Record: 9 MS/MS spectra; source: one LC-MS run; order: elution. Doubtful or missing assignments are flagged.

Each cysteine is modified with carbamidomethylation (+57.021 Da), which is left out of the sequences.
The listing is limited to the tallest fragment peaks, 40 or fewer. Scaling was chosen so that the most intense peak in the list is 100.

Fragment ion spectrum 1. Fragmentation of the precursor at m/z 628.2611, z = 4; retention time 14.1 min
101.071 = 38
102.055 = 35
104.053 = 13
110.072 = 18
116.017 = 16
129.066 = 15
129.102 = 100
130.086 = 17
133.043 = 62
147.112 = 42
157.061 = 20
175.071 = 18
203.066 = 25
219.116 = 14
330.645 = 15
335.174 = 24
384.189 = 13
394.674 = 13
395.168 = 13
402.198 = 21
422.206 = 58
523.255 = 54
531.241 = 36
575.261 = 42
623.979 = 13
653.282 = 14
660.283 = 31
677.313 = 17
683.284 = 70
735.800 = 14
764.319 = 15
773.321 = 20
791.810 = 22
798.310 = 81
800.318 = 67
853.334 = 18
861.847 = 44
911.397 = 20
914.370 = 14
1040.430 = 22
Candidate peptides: {"SDKAEEQCQEHQELDCTSGMK": "99%"}
Calculated mass: 2509.0156 Da
Labelled peaks: 147.112 -> y1 +K | 335.174 -> y3 +GM | 422.206 -> y4 +S | 523.255 -> y5 +T | 683.284 -> y6 +C | 798.310 -> y7 +D | 911.397 -> y8 +L | 1040.430 -> y9 +E | 653.282 -> y11^2 +HQ | 861.847 -> y14^2 +CQE | 203.066 -> b2 +SD | 402.198 -> b4 +KA | 531.241 -> b5 +E | 660.283 -> b6 +E | 330.645 -> b6^2 | 394.674 -> b7^2 +Q | 735.800 -> b12^2 | 800.318 -> b13^2 +E | 914.370 -> b15^2 +LD | 129.102 -> y1-18 | 130.086 -> y1-17 | 773.321 -> y13-17^2 | 853.334 -> y14-17^2 | 384.189 -> b4-18 | 791.810 -> b13-17^2 | 175.071 -> a2 | 395.168 -> QEH internal | 101.071 -> Imm-Q | 102.055 -> Imm-E | 104.053 -> Imm-M | 110.072 -> Imm-H | 133.043 -> Imm-C(cam)

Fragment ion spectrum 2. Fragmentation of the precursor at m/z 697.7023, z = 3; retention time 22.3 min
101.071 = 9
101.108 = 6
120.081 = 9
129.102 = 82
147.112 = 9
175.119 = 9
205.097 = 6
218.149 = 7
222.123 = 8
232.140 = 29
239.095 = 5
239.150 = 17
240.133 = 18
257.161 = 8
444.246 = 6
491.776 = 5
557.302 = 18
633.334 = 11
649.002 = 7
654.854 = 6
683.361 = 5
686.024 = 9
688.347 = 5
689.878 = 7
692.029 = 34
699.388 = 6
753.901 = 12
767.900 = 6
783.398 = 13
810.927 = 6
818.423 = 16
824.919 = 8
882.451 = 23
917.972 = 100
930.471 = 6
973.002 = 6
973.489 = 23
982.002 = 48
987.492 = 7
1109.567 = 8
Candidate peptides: {"KQAQEQLRPQTPEPVEGR": "99%"}
Calculated mass: 2090.0869 Da
Labelled peaks: 175.119 -> y1 +R | 232.140 -> y2 +G | 557.302 -> y5 +PVE | 783.398 -> y7 +PE | 1109.567 -> y10 +PQT | 633.334 -> y11^2 +R | 689.878 -> y12^2 +L | 753.901 -> y13^2 +Q | 818.423 -> y14^2 +E | 882.451 -> y15^2 +Q | 917.972 -> y16^2 +A | 982.002 -> y17^2 +Q | 257.161 -> b2 +KQ | 491.776 -> b8^2 | 654.854 -> b11^2 +PQT | 767.900 -> b13^2 +PE | 930.471 -> b16^2 +PVE | 973.002 -> y17-18^2 | 973.489 -> y17-17^2 | 239.150 -> b2-18 | 240.133 -> b2-17 | 120.081 -> b2-18^2 | 101.108 -> a1 | 692.029 -> precursor-17^3 | 101.071 -> Imm-Q

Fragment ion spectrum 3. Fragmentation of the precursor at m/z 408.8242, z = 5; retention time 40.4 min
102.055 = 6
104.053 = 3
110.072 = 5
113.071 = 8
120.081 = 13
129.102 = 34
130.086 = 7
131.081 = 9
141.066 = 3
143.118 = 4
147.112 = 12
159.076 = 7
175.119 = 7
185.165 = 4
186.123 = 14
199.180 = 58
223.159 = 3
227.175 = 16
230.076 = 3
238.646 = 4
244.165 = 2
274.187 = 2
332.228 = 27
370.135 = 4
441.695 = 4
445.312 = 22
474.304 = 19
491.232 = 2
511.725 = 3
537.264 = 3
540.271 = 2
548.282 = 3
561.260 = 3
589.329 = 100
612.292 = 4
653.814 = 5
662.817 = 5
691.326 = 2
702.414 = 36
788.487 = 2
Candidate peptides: {"GTNDMKQQHVIETLIGKK": "90%"}
Calculated mass: 2039.0834 Da
Labelled peaks: 147.112 -> y1 +K | 332.228 -> y3 +GK | 445.312 -> y4 +I | 223.159 -> y4^2 | 788.487 -> y7 +ETL | 159.076 -> b2 +GT | 691.326 -> b12^2 | 129.102 -> y1-18 | 130.086 -> y1-17 | 141.066 -> b2-18 | 370.135 -> b4-18 | 511.725 -> b9-18^2 | 561.260 -> b10-18^2 | 131.081 -> a2 | 102.055 -> Imm-E | 104.053 -> Imm-M | 110.072 -> Imm-H

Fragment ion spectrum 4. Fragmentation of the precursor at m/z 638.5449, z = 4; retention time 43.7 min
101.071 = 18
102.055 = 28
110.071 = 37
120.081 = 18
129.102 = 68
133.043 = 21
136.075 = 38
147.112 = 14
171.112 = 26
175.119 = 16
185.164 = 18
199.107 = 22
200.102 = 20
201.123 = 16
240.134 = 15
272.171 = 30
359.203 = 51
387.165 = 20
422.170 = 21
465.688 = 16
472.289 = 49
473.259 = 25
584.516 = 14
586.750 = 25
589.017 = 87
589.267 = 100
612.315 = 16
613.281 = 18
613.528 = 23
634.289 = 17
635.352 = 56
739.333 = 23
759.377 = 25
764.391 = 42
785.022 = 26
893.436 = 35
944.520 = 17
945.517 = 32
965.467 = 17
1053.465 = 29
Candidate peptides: {"TPHGRDFDDSLEKCEEYLSPR": "99%"}
Calculated mass: 2550.1445 Da
Labelled peaks: 175.119 -> y1 +R | 272.171 -> y2 +P | 359.203 -> y3 +S | 472.289 -> y4 +L | 635.352 -> y5 +Y | 764.391 -> y6 +E | 893.436 -> y7 +E | 1053.465 -> y8 +C | 739.333 -> y18^3 | 785.022 -> y19^3 +H | 589.017 -> y19^4 | 613.281 -> y20^4 +P | 199.107 -> b2 +TP | 171.112 -> a2 | 634.289 -> precursor-17^4 | 201.123 -> SL internal | 102.055 -> Imm-E | 110.071 -> Imm-H | 120.081 -> Imm-F | 133.043 -> Imm-C(cam) | 136.075 -> Imm-Y | 589.267 -> y19^4 13C | 613.528 -> y20^4 13C

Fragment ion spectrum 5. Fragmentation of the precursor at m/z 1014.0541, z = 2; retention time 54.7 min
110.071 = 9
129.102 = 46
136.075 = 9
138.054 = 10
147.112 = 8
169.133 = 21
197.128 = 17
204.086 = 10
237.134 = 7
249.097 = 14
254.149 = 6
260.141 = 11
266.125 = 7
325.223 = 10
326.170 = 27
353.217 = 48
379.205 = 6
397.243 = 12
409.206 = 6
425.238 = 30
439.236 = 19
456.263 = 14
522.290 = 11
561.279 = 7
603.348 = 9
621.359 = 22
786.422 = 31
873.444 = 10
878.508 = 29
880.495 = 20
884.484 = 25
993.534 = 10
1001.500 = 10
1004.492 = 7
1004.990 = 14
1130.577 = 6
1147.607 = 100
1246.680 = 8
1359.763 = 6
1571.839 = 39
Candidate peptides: {"MKPVPDLVPGN[Deamidated]FKSQLQK": "98%"}
Calculated mass: 2026.0921 Da
Labelled peaks: 147.112 -> y1 +K | 603.348 -> y5 | 878.508 -> y7 +FK | 993.534 -> y8 +N[Deamidated] | 1147.607 -> y10 +PG | 1246.680 -> y11 +V | 1359.763 -> y12 +L | 1571.839 -> y14 +PD | 786.422 -> y14^2 | 884.484 -> y16^2 +PV | 260.141 -> b2 +MK | 456.263 -> b4 +PV | 880.495 -> b8 | 129.102 -> y1-18 | 1130.577 -> y10-17 | 439.236 -> b4-17 | 169.133 -> PV-28 internal | 197.128 -> PV internal | 254.149 -> VPG internal | 325.223 -> KPV internal | 326.170 -> PDL internal | 409.206 -> PVPD internal | 425.238 -> VPDL internal | 522.290 -> PVPDL internal | 621.359 -> PVPDLV internal

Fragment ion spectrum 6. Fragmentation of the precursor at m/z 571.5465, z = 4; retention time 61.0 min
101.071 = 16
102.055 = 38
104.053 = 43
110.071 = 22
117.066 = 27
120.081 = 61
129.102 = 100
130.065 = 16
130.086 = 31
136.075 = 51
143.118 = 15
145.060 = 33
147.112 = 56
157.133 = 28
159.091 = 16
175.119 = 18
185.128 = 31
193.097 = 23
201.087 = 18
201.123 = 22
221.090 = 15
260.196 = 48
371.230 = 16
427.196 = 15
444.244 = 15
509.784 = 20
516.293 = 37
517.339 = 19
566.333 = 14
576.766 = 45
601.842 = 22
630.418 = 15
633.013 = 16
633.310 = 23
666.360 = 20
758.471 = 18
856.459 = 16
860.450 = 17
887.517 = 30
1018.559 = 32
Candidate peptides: {"SGN[Deamidated]QHKAEVEAIMEQLKELK": "65%", "SGNQ[Deamidated]HKAEVEAIMEQLKELK": "35%"}
Labelled peaks, taking the likeliest candidate: 147.112 -> y1 +K | 260.196 -> y2 +L | 517.339 -> y4 +KE | 630.418 -> y5 +L | 758.471 -> y6 +Q | 887.517 -> y7 +E | 1018.559 -> y8 +M | 509.784 -> y8^2 | 601.842 -> y10^2 +AI | 666.360 -> y11^2 +E | 145.060 -> b2 +SG | 427.196 -> b8^2 | 576.766 -> b11^2 +VEA | 633.310 -> b12^2 +I | 129.102 -> y1-18 | 130.086 -> y1-17 | 371.230 -> y3-18 | 117.066 -> a2 | 157.133 -> AI-28 internal | 185.128 -> AI internal | 201.087 -> AE internal | 101.071 -> Imm-Q | 102.055 -> Imm-E | 104.053 -> Imm-M | 110.071 -> Imm-H

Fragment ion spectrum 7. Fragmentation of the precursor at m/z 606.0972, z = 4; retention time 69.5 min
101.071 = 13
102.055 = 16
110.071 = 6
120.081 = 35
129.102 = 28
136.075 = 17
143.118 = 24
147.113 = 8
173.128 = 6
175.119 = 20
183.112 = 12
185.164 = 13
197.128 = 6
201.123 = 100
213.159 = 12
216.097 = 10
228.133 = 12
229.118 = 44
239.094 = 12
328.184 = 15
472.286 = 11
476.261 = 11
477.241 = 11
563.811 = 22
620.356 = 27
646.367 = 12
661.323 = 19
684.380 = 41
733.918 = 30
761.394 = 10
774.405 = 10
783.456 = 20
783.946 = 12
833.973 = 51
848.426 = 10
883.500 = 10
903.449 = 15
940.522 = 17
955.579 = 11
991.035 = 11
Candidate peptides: {"DIVLTNVTVVQLLRQPCPVTR": "99%"}
Calculated mass: 2420.3573 Da
Labelled peaks: 175.119 -> y1 +R | 472.286 -> y4 +PVT | 563.811 -> y9^2 | 620.356 -> y10^2 +L | 684.380 -> y11^2 +Q | 733.918 -> y12^2 +V | 783.456 -> y13^2 +V | 833.973 -> y14^2 +T | 883.500 -> y15^2 +V | 940.522 -> y16^2 +N | 991.035 -> y17^2 +T | 229.118 -> b2 +DI | 328.184 -> b3 +V | 228.133 -> y4-17^2 | 201.123 -> a2 | 185.164 -> IV-28 internal | 197.128 -> PV internal | 213.159 -> IV internal | 216.097 -> TN internal | 101.071 -> Imm-Q

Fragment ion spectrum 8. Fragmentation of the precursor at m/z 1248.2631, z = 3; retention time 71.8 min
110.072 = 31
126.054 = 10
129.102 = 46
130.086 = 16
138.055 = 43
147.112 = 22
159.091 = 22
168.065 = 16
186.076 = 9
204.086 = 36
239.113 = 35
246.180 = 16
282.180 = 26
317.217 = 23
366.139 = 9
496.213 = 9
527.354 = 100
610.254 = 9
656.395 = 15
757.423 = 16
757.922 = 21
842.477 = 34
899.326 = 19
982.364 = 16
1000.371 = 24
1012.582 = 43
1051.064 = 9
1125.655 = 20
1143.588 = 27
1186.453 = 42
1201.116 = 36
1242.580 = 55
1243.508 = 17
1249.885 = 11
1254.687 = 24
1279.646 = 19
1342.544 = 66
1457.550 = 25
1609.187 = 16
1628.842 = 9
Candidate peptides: {"HTQENCETWGVN[Deamidated]GETGTLVDMKELGIWEPLAVK": "99%"}
Calculated mass: 3741.7655 Da
Labelled peaks: 147.112 -> y1 +K | 246.180 -> y2 +V | 317.217 -> y3 +A | 527.354 -> y5 +PL | 656.395 -> y6 +E | 842.477 -> y7 +W | 1012.582 -> y9 +GI | 1125.655 -> y10 +L | 757.423 -> y13^2 +MKE | 1143.588 -> y21^2 | 1201.116 -> y22^2 +N[Deamidated] | 239.113 -> b2 +HT | 496.213 -> b4 +QE | 610.254 -> b5 +N | 899.326 -> b7 +CE | 1000.371 -> b8 +T | 1186.453 -> b9 +W | 1342.544 -> b11 +GV | 129.102 -> y1-18 | 130.086 -> y1-17 | 982.364 -> b8-18 | 1242.580 -> precursor-17^3 | 282.180 -> PLA internal | 110.072 -> Imm-H | 159.091 -> Imm-W | 757.922 -> y13^2 13C

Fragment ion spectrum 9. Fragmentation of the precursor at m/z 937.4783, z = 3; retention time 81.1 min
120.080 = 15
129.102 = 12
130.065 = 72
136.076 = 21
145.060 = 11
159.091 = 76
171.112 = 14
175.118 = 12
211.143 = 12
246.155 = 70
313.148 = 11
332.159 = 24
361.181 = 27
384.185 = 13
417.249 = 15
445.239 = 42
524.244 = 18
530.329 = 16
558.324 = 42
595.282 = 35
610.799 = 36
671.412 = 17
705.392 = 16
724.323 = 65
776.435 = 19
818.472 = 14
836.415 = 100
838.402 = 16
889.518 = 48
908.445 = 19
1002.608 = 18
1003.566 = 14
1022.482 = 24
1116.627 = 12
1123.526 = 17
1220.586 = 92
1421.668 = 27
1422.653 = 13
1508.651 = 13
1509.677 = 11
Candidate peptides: {"LPYAILFAIGGWSGGSPTNAIEAYDAR": "99%"}
Calculated mass: 2809.4075 Da
Labelled peaks: 175.118 -> y1 +R | 246.155 -> y2 +A | 361.181 -> y3 +D | 524.244 -> y4 +Y | 595.282 -> y5 +A | 724.323 -> y6 +E | 908.445 -> y8 +AI | 1022.482 -> y9 +N | 1123.526 -> y10 +T | 1220.586 -> y11 +P | 610.799 -> y11^2 | 1421.668 -> y14 +GGS | 211.143 -> b2 +LP | 445.239 -> b4 +YA | 558.324 -> b5 +I | 671.412 -> b6 +L | 818.472 -> b7 +F | 889.518 -> b8 +A | 1002.608 -> b9 +I | 1116.627 -> b11 +GG | 417.249 -> a4 | 530.329 -> a5 | 145.060 -> SG internal | 171.112 -> IG internal | 313.148 -> PTN internal | 332.159 -> PYA internal | 384.185 -> PTNA internal | 705.392 -> PYAILF internal | 120.080 -> Imm-F | 136.076 -> Imm-Y | 159.091 -> Imm-W

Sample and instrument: Source species: Homo sapiens. Proteins were digested with trypsin. The method of fragmentation was HCD.